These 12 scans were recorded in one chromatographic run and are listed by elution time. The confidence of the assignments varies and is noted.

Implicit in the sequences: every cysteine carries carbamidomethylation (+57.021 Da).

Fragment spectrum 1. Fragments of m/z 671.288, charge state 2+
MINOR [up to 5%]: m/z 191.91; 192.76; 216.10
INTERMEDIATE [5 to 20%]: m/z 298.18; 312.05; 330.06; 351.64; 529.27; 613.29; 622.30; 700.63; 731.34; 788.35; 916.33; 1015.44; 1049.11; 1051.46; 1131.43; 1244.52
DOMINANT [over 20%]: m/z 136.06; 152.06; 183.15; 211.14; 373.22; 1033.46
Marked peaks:
- 373.22: y3 +PTR
- 916.33: y8
- 1131.43: y10 +SQ
- 1244.52: y11 +L
- 211.14: b2 +PL
- 298.18: b3 +S
- 529.27: y5-H3PO4
- 731.34: y7-H3PO4
- 1033.46: y10-H3PO4
- 183.15: a2
- 622.30: parent-H3PO4++
- 216.10: internal SQ
First choice: PLSQSSDSS(ph)PTR
Match confidence: 65%
Runners-up: PLSQSSDS(ph)SPTR (prob. 15%)
The peaks do not settle the modification site.

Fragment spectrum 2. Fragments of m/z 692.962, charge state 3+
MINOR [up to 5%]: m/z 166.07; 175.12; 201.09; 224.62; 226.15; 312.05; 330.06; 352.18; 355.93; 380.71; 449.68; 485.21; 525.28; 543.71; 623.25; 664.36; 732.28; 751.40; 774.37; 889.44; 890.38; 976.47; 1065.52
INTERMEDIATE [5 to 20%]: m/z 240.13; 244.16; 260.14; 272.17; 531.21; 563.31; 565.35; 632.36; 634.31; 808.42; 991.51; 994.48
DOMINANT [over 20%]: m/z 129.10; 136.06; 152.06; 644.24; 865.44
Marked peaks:
- 224.62: y4++
- 260.14: y5++ +A
- 634.31: y6 +D
- 129.10: y1-H2O
First choice: KSRVVSDADDS(ph)DSDAVSDK selected as M+1
Match confidence: 20%
Runners-up: KSRVVSDADDSDS(ph)DAVSDK selected as M+1 (prob. 15%); KSRVVS(ph)DADDSDSDAVSDK selected as M+1 (prob. 15%); KS(ph)RVVSDADDSDSDAVSDK selected as M+1 (prob. 10%)
The peaks do not settle the modification site.

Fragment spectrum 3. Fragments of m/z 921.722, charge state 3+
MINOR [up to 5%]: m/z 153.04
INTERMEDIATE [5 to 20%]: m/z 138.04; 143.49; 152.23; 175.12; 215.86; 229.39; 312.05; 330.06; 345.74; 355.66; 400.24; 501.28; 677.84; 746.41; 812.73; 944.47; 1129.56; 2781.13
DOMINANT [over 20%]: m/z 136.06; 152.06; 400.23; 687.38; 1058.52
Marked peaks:
- 175.12: y1 +R
- 400.23: y3 +PQ
- 501.28: y4 +T
- 687.38: y6 +SV
- 944.47: y8 +EQ
- 1058.52: y9 +N
- 1129.56: y10 +A
- 677.84: y12++ +PQ
First choice: SGT(ph)PPRQGS(ph)ITS(ph)PQANEQSVTPQR
Match confidence: 25%
Runners-up: S(ph)GT(ph)PPRQGSITS(ph)PQANEQSVTPQR (prob. 20%); SGT(ph)PPRQGSIT(ph)S(ph)PQANEQSVTPQR (prob. 15%); S(ph)GTPPRQGS(ph)ITS(ph)PQANEQSVTPQR (prob. 5%)
The peaks do not settle the modification site.

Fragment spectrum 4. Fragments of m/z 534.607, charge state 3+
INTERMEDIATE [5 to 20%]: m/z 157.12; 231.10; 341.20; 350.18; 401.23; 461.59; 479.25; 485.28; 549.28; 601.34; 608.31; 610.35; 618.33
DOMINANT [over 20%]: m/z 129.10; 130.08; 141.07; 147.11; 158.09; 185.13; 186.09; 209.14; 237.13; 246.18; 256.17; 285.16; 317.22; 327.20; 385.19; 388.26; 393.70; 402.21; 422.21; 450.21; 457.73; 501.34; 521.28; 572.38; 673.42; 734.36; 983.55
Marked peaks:
- 147.11: y1 +K
- 246.18: y2 +V
- 317.22: y3 +A
- 388.26: y4 +A
- 501.34: y5 +L
- 572.38: y6 +A
- 673.42: y7 +T
- 186.09: b2 +NA
- 285.16: b3 +V
- 422.21: b4 +H
- 521.28: b5 +V
- 608.31: b6 +S
- 129.10: y1-H2O
- 983.55: y11-H3PO4
- 610.35: y13-H3PO4++
- 734.36: b8-H3PO4
- 158.09: a2
- 185.13: internal AL
- 209.14: internal VH-CO
- 237.13: internal VH
- 256.17: internal ALA
- 327.20: internal ALAA
First choice: NAVHVSGS(ph)PTALAAVK
Match confidence: 90%
Runners-up: NAVHVS(ph)GSPTALAAVK (prob. 5%)
The peaks do not settle the modification site.
Share of listed intensity explained: 69%

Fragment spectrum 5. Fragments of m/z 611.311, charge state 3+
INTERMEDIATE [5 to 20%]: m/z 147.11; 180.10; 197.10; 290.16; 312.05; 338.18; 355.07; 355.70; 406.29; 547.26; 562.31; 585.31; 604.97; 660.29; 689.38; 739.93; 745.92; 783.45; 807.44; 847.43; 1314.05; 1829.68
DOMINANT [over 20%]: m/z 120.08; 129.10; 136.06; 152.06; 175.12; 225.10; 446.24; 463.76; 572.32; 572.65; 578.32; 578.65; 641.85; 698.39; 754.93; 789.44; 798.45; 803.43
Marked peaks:
- 175.12: y1 +R
- 446.24: y4 +PSS
- 463.76: y8++
- 547.26: y9++ +S(ph)
- 225.10: b2 +HS
- 338.18: b3 +L
- 698.39: y6-NH3
- 585.31: y11-H3PO4++
- 641.85: y12-H3PO4++
- 754.93: y14-H3PO4++
- 798.45: y15-H3PO4++
- 197.10: a2
- 578.32: parent-H3PO4+++
- 604.97: parent-H2O+++
- 578.65: parent-H3PO4+++ isotope
First choice: HSLLLSSS(ph)PNRIPSSR selected as M+1
Match confidence: 90%
Runners-up: HSLLLSS(ph)SPNRIPSSR selected as M+1 (prob. 5%)
The peaks do not settle the modification site.
Share of listed intensity explained: 53%

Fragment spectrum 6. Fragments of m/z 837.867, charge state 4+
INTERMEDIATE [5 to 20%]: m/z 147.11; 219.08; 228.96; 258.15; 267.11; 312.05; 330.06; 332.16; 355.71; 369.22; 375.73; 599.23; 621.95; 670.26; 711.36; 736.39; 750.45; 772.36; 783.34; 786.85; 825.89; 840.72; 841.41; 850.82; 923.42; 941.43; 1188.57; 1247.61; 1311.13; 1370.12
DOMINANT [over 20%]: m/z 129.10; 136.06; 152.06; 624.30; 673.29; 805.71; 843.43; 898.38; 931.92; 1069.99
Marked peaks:
- 147.11: y1 +K
- 736.39: y7
- 1188.57: y11
- 267.11: b2 +EH
- 599.23: b5 +SNM
- 670.26: b6 +A
- 783.34: b7 +I
- 898.38: b8 +D
- 129.10: y1-H2O
- 825.89: y16-H3PO4++
First choice: EHSNMAIDLTSSTPNGQHAS(ph)PSHMTSTNSVK selected as M+2
Match confidence: 55%
Runners-up: EHSNMAIDLTSST(ph)PNGQHASPSHMTSTNSVK selected as M+2 (prob. 10%); EHSNMAIDLTSS(ph)TPNGQHASPSHMTSTNSVK selected as M+2 (prob. 5%); EHSNMAIDLTS(ph)STPNGQHASPSHMTSTNSVK selected as M+2 (prob. 5%)
The peaks do not settle the modification site.

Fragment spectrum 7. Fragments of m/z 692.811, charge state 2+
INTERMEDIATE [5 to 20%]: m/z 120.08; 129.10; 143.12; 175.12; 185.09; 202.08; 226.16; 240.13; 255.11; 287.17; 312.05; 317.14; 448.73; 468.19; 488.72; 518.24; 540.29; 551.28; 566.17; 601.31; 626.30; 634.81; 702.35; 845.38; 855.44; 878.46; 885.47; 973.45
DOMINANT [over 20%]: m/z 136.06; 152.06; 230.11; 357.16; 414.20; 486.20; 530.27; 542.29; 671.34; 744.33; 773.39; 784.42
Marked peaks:
- 230.11: y2 +PN
- 317.14: y3 +S
- 414.20: y4 +P
- 542.29: y5 +K
- 671.34: y6 +E
- 784.42: y7 +I
- 885.47: y8 +T
- 551.28: y10-H3PO4++
- 255.11: b3-H3PO4
- 120.08: Imm-F
First choice: QGS(ph)FTIEKPSPN
Match confidence: 98%
Share of listed intensity explained: 31%

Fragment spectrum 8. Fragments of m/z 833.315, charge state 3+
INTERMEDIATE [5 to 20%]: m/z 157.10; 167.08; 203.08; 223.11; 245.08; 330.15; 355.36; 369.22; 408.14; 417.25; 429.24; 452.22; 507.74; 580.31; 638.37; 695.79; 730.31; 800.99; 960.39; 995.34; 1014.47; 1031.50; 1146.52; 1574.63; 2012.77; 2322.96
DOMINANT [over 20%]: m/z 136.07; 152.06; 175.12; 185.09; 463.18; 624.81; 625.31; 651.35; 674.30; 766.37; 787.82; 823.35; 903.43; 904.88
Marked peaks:
- 175.12: y1 +R
- 417.25: y3 +LE
- 580.31: y4 +Y
- 651.35: y5 +A
- 766.37: y6 +D
- 903.43: y7 +H
- 452.22: y7++
- 1031.50: y8 +Q
- 1146.52: y9 +D
- 185.09: b2 +PS
- 463.18: b4 +YD
- 1014.47: y8-NH3
- 507.74: y8-NH3++
- 730.31: y12-H3PO4++
- 1574.63: y13-H3PO4
- 787.82: y13-H3PO4++
- 823.35: y14-H3PO4++
- 904.88: y15-H3PO4++
- 167.08: b2-H2O
- 330.15: b3-H2O
- 157.10: a2
- 245.08: internal DE
- 408.14: internal YDE
First choice: PSYDEYADS(ph)DEDQHDAYLER
Match confidence: 99%
Share of listed intensity explained: 52%

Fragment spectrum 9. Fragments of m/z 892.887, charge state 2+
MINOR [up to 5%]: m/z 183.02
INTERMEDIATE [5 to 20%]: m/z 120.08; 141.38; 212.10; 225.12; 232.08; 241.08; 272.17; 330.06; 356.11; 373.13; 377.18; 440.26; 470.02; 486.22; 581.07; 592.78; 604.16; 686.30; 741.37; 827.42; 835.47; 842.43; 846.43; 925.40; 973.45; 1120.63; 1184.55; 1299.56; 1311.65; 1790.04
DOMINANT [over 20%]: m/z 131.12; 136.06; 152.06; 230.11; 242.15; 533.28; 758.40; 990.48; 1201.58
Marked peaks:
- 230.11: y2 +PN
- 377.18: y3 +F
- 533.28: y4 +R
- 758.40: y6 +PQ
- 925.40: y7 +S(ph)
- 1299.56: y10 +PNY
- 242.15: b2 +LQ
- 486.22: b4 +ED
- 212.10: y2-H2O
- 741.37: y6-NH3
- 827.42: y7-H3PO4
- 990.48: y8-H3PO4
- 1201.58: y10-H3PO4
- 225.12: b2-NH3
- 120.08: Imm-F
First choice: LQEDPNYS(ph)PQRFPN
Match confidence: 99%
Share of listed intensity explained: 58%

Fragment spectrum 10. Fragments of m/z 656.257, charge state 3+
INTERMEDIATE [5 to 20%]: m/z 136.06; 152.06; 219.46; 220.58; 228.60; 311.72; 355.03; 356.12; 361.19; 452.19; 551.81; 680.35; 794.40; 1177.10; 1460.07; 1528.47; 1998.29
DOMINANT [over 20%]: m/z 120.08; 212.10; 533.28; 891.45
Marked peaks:
- 533.28: y4
- 680.35: y5 +F
- 794.40: y6 +N
- 891.45: y7 +P
- 212.10: internal PN
- 120.08: Imm-F
First choice: SANNT(ph)PENS(ph)PNFPNFR selected as M+1
Match confidence: 50%
Runners-up: S(ph)ANNTPENS(ph)PNFPNFR selected as M+1 (prob. 20%); S(ph)ANNT(ph)PENSPNFPNFR selected as M+1 (prob. 15%)
The peaks do not settle the modification site.

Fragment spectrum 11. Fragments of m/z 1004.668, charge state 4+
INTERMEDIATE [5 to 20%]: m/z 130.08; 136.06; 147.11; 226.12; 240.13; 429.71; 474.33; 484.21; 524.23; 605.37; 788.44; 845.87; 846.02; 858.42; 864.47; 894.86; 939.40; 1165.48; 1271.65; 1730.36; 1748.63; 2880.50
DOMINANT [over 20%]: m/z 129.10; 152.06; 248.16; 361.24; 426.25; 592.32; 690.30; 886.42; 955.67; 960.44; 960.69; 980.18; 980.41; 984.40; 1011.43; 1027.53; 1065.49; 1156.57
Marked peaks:
- 147.11: y1 +K
- 248.16: y2 +T
- 361.24: y3 +L
- 474.33: y4 +L
- 605.37: y5 +M
- 864.47: y7 +QM
- 1027.53: y8 +Y
- 1156.57: y9 +E
- 1065.49: y17++
- 1011.43: y24+++
- 524.23: b4
- 984.40: b8
- 129.10: y1-H2O
- 130.08: y1-NH3
- 426.25: b4-H3PO4
- 690.30: b6-H3PO4
- 886.42: b8-H3PO4
- 894.86: b15-H3PO4++
- 980.18: parent-H3PO4++++
- 226.12: internal PQ
- 484.21: internal PQEE
First choice: VTRS(ph)PS(ph)PVPQEEHS(ph)DPEMTEEEKEYQMMLLTK
Match confidence: 75%
Runners-up: VT(ph)RSPS(ph)PVPQEEHS(ph)DPEMTEEEKEYQMMLLTK (prob. 10%)
The peaks do not settle the modification site.

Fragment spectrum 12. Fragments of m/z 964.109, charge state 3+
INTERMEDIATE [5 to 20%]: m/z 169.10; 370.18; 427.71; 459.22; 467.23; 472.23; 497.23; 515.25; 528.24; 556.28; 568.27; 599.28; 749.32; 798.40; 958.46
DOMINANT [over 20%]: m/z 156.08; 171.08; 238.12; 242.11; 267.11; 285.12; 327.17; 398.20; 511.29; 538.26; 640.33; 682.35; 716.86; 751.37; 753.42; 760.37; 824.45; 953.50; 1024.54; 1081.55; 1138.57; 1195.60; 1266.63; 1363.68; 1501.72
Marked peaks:
- 156.08: y1 +H
- 285.12: y2 +E
- 398.20: y3 +L
- 511.29: y4 +L
- 640.33: y5 +E
- 753.42: y6 +L
- 824.45: y7 +A
- 953.50: y8 +E
- 1081.55: y10 +GA
- 1138.57: y11 +G
- 1195.60: y12 +G
- 1266.63: y13 +A
- 1363.68: y14 +P
- 682.35: y14++
- 515.25: b6
- 267.11: y2-H2O
- 716.86: y15-H3PO4++
- 760.37: y16-H3PO4++
- 171.08: b2-H2O
- 242.11: b3-H2O
- 497.23: b6-H2O
- 568.27: b7-H2O
- 169.10: internal AP
- 327.17: internal APSA
First choice: STAPSAAASASASAAASS(ph)PAGGGAEALELLEH
Match confidence: 85%
Share of listed intensity explained: 67%

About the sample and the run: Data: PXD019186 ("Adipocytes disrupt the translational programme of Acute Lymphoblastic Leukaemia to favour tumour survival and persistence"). Organism: Homo sapiens. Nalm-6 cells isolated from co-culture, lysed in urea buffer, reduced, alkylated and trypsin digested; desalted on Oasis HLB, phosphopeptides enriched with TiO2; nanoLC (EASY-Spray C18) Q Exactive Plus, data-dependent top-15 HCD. The digesting enzyme was trypsin.